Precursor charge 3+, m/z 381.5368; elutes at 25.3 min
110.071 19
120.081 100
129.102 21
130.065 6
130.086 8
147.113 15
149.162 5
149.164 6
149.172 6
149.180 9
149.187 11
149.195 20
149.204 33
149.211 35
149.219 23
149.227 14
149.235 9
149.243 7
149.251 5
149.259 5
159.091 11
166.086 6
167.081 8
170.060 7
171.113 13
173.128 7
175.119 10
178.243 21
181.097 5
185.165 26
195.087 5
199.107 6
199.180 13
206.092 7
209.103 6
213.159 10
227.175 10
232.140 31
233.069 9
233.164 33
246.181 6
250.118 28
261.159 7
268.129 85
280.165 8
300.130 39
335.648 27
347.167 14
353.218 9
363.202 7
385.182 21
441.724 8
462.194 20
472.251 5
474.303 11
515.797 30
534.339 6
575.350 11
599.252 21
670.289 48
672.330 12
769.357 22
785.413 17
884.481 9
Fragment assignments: 175.119: y(1) +R | 232.140: y(2) +G | 347.167: y(3) +D | 462.194: y(4) +D | 599.252: y(5) +H | 300.130: y(5) 2+ | 670.289: y(6) +A | 335.648: y(6) 2+ | 769.357: y(7) +V | 385.182: y(7) 2+ | 441.724: y(8) 2+ +I | 261.159: b(2) +FL | 233.164: a(2) | 110.071: imm. H | 120.081: imm. F
Call: FLIVAHDDGR
Confidence in the match: 0.99
Mods: none
Formula: C51H79N15O15
Explained intensity: 39%
Bonds covered: 8 of 9
From protein: Fascin (FSCN1, Q16658)
Protein positions: 91-100
Taxon: Homo sapiens
Measured neutral mass: 1141.589 Da
Order not shown by the fragments: F1-L2

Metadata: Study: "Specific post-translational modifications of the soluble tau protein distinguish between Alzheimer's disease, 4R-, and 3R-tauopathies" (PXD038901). The specimen is from Homo sapiens. Recorded for this sample: material: post mortem brain cortex. Digestion enzyme: trypsin. Spectra were acquired by HCD fragmentation; the instrument was Orbitrap Fusion Lumos.